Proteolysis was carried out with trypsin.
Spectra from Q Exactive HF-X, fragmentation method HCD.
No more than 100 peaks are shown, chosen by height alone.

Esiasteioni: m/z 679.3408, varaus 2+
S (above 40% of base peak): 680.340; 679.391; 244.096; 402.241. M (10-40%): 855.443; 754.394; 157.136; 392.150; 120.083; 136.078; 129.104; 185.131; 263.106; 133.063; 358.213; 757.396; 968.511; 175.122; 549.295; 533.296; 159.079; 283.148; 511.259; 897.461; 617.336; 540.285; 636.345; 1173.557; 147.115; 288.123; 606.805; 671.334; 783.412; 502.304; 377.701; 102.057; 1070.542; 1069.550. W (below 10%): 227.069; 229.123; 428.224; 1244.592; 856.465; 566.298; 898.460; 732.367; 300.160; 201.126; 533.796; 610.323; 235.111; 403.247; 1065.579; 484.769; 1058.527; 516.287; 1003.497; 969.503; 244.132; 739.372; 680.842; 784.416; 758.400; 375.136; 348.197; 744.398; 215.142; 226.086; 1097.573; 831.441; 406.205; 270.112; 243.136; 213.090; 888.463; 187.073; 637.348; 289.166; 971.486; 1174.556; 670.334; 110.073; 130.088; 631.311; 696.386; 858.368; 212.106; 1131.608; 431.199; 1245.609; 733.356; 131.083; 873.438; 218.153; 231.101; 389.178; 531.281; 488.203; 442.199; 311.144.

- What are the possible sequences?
  IADSDVFVYNSK - 0.90

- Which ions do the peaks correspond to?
  imm(F) (120.083), y1-H2O (129.104), y1-NH3 (130.088), imm(Y) (136.078), y1 (147.115), a2 (157.136), b2 (185.131), b3 (300.160), y3 (348.197), y4 (511.259), y5 (610.323), p-H2O²⁺ (670.334), y6 (757.396), y6 isotope (758.400), y7 (856.465), y8 (971.486), y9 (1058.527), y10 (1173.557), y10 isotope (1174.556), y11 (1244.592)

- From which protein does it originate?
  Metal ABC transporter substrate-binding protein (RAK27_03915, A0AAW9JWB4, Carnobacterium maltaromaticum), residues 81 to 92.

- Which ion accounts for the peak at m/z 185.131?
  For m/z 185.131, the assignment is b2: the first 2 residues (IA), charge 1+.

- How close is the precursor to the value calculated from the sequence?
  Error +8.0 ppm vs. calculated m/z 679.3353.